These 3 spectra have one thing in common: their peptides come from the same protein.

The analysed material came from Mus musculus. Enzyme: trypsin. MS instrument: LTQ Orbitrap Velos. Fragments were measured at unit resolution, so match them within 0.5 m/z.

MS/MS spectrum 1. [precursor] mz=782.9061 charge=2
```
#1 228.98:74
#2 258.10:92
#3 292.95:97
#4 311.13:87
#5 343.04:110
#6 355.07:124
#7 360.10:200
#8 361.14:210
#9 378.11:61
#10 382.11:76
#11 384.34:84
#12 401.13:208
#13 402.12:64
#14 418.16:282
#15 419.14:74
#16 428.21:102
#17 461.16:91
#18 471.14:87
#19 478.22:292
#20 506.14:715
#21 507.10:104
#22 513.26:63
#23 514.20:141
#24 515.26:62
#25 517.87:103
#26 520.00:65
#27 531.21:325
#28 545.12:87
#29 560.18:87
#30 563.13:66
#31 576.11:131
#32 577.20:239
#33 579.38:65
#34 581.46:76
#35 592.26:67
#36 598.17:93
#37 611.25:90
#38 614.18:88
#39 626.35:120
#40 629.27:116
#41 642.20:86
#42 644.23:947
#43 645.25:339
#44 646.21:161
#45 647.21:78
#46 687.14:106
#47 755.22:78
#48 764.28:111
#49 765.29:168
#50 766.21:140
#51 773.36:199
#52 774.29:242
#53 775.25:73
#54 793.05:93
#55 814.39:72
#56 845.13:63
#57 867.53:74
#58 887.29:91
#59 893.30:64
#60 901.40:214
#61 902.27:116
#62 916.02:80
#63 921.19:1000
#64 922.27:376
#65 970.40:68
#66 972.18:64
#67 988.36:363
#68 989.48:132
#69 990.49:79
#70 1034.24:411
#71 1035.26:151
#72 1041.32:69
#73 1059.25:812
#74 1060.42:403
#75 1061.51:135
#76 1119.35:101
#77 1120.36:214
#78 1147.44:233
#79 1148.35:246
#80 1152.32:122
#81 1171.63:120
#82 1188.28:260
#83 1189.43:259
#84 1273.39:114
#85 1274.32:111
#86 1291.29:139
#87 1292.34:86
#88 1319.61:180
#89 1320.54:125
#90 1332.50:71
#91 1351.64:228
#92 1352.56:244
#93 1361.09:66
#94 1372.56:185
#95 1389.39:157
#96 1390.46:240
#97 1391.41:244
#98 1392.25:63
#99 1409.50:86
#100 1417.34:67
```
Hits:
#1 GRYEASQELLGSVR	high, 99%
Labelled peaks:
* 343.04 = y3-H2O
* 360.10 = b3-NH3
* 361.14 = y3
* 378.11 = y7-H2O 2+
* 401.13 = y4-NH3
* 402.12 = y4-NH3 isotope
* 418.16 = y4
* 419.14 = y4 isotope
* 478.22 = a4
* 506.14 = b4
* 507.10 = b4 isotope
* 513.26 = y5-H2O
* 514.20 = y5-NH3
* 515.26 = y5-NH3 isotope
* 531.21 = y5
* 560.18 = b5-NH3
* 577.20 = b5
* 626.35 = y6-H2O
* 644.23 = y6
* 645.25 = y6 isotope
* 755.22 = y7-H2O
* 773.36 = y7
* 893.30 = a8
* 901.40 = y8
* 902.27 = y8 isotope
* 921.19 = b8
* 922.27 = b8 isotope
* 970.40 = y9-H2O
* 988.36 = y9
* 989.48 = y9 isotope
* 1034.24 = b9
* 1035.26 = b9 isotope
* 1041.32 = y10-H2O
* 1059.25 = y10
* 1060.42 = y10 isotope
* 1147.44 = b10
* 1273.39 = b12-H2O
* 1274.32 = b12-H2O isotope
* 1351.64 = y12
* 1372.56 = b13-H2O
* 1390.46 = b13
* 1391.41 = b13 isotope

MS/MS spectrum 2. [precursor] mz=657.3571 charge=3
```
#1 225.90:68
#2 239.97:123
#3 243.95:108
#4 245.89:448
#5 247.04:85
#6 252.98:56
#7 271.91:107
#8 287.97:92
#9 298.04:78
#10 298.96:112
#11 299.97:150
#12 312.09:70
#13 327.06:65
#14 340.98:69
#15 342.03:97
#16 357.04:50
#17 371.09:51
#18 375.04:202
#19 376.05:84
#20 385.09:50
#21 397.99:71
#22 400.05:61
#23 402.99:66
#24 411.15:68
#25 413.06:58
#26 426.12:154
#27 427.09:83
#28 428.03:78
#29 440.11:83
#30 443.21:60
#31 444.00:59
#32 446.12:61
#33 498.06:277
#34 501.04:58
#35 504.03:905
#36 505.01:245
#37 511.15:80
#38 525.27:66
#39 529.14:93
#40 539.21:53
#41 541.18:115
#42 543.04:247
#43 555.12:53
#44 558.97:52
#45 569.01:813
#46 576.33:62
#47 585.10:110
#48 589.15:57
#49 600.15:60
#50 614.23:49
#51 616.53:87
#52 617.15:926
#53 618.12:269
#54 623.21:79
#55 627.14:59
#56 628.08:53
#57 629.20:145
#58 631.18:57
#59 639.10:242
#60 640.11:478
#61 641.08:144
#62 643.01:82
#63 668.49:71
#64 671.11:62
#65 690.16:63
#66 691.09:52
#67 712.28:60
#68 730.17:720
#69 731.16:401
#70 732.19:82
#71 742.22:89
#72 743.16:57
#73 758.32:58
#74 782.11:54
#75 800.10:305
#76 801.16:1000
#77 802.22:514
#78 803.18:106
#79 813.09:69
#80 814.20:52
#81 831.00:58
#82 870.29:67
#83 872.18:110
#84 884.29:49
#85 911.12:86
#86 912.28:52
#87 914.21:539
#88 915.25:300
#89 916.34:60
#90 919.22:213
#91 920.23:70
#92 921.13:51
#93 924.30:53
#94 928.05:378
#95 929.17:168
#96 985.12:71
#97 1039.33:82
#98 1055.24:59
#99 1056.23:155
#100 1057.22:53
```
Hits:
#1 LANEDKEQKLALLEEAR	high, 99%
Labelled peaks:
* 245.89 = y2
* 298.96 = b3
* 375.04 = y3
* 504.03 = y4
* 505.01 = y4 isotope
* 543.04 = b5
* 585.10 = b10 2+
* 617.15 = y5
* 618.12 = y5 isotope
* 671.11 = b6
* 730.17 = y6
* 731.16 = y6 isotope
* 782.11 = b7-H2O
* 800.10 = b7
* 801.16 = y7
* 802.22 = y7 isotope
* 911.12 = b8-NH3
* 912.28 = b8-NH3 isotope
* 914.21 = y8
* 915.25 = y8 isotope
* 1056.23 = b9
* 1057.22 = b9 isotope

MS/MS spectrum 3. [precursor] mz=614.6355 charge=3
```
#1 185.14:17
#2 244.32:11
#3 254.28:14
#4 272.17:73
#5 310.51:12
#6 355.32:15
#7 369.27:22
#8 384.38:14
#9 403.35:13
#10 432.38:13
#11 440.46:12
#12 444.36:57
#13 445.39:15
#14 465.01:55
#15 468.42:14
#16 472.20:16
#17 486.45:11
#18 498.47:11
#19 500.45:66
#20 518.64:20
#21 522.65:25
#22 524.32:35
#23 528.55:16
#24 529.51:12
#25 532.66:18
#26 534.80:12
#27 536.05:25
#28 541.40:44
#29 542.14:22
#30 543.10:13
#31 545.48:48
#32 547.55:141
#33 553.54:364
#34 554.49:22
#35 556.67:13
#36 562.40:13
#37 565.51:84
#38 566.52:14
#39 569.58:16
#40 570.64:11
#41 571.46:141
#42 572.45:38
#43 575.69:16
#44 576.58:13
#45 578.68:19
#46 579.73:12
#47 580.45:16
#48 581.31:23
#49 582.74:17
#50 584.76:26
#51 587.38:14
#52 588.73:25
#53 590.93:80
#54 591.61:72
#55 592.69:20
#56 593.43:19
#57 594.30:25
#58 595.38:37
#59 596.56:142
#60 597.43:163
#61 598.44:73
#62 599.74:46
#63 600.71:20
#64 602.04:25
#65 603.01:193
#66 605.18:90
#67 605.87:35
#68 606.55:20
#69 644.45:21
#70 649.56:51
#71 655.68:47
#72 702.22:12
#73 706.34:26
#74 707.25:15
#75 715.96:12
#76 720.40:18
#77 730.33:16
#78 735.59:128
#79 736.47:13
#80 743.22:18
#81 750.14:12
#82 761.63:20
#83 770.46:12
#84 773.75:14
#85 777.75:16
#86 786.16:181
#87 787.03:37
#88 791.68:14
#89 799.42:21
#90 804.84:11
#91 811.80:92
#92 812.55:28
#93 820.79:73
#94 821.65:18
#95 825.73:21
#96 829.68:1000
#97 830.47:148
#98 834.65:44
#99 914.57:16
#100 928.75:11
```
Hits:
#1 ALSTC(cam)EHDRQVLQER	high, 99%
Labelled peaks:
* 272.17 = b3
* 545.48 = y4
* 553.54 = y13 3+
* 599.74 = b10 2+
* 644.45 = y5
* 735.59 = y11 2+
* 786.16 = y12 2+
* 799.42 = b7
* 829.68 = y13 2+

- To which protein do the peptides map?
  Rootletin (Crocc, Q8CJ40).